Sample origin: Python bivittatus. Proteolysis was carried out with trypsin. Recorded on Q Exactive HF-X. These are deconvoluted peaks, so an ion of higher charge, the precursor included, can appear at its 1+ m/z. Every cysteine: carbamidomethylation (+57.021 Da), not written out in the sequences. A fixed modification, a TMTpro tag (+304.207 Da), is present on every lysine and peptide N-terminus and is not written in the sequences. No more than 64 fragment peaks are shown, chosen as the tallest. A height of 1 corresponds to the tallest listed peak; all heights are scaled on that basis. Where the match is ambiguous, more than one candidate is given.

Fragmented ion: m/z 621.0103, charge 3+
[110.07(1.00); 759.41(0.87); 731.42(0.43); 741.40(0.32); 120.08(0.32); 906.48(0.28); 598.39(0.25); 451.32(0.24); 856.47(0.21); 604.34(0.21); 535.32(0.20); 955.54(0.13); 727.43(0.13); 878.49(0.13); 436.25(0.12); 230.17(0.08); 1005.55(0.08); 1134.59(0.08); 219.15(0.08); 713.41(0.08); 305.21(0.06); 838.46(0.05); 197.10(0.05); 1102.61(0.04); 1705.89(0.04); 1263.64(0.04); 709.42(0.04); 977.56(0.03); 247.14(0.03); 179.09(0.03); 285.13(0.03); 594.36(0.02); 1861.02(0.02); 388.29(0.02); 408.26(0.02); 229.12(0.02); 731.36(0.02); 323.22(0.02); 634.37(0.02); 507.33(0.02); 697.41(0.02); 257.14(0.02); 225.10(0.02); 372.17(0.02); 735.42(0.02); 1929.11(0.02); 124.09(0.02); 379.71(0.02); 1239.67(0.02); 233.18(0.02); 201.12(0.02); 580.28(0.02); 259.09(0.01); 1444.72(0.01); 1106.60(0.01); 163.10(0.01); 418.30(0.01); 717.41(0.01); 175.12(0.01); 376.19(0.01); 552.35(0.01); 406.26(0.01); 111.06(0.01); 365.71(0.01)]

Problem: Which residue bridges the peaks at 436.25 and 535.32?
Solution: The peaks are 99.07 apart, matching valine (V) with residue mass 99.07.

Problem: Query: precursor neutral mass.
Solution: 1860.009 Da, from (m/z − 1.00728) × 3.

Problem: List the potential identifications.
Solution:
1. MVSHFVEEFK (prob. 0.99)

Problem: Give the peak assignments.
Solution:
m/z 110.07: imm. H
m/z 120.08: imm. F
m/z 197.10: int SH-28
m/z 201.12: int VE-28
m/z 219.15: int FV-28
m/z 225.10: int SH
m/z 229.12: int VE
m/z 247.14: int FV
m/z 257.14: int HF-28
m/z 259.09: int EE
m/z 285.13: int HF
m/z 305.21: whole tag
m/z 372.17: int SHF
m/z 376.19: int FVE
m/z 408.26: a1
m/z 436.25: b1
m/z 451.32: y1
m/z 507.33: a2
m/z 535.32: b2
m/z 594.36: a3
m/z 598.39: y2
m/z 604.34: b3-18
m/z 709.42: y3-18
m/z 727.43: y3
m/z 731.42: a4
m/z 741.40: b4-18
m/z 759.41: b4
m/z 838.46: y4-18
m/z 856.47: y4
m/z 878.49: a5
m/z 906.48: b5
m/z 955.54: y5
m/z 977.56: a6
m/z 1005.55: b6
m/z 1102.61: y6
m/z 1106.60: a7
m/z 1134.59: b7
m/z 1239.67: y7
m/z 1263.64: b8
m/z 1861.02: precursor